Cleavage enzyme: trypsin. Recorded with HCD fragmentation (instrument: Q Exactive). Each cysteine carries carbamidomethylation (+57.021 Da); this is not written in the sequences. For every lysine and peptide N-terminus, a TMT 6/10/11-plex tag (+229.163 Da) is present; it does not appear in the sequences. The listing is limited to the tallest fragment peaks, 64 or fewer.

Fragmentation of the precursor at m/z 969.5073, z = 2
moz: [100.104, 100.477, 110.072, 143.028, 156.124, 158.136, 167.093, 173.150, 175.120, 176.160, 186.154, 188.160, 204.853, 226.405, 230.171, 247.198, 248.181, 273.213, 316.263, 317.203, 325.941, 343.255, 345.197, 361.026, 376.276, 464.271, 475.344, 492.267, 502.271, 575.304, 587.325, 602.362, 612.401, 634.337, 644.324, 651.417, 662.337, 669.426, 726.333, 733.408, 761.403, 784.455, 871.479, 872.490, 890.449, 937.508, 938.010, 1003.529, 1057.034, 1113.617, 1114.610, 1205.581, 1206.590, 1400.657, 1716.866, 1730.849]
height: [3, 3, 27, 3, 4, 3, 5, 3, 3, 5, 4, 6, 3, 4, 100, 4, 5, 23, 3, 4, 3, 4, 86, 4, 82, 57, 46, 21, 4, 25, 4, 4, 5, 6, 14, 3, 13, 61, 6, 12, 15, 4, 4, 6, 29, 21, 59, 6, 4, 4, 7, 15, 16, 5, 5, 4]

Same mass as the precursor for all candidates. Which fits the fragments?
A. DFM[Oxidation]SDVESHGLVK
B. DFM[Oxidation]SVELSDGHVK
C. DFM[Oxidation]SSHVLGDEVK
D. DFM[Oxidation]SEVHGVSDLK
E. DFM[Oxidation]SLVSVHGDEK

Answer: B

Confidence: 99%
Matched peaks: {"Imm-H": 110.072, "intact tag": 230.171, "a1": 317.203, "b1": 345.197, "y1": 376.276, "a2": 464.271, "y2": 475.344, "b2": 492.267, "b3-CH4SO": 575.304, "y3": 612.401, "y4-H2O": 651.417, "b4-CH4SO": 662.337, "y4": 669.426, "b4": 726.333, "b5-CH4SO": 761.403, "y5": 784.455, "y6": 871.479, "b6-CH4SO": 890.449, "parent-CH4SO++": 937.508, "b7-CH4SO": 1003.529, "y8": 1113.617}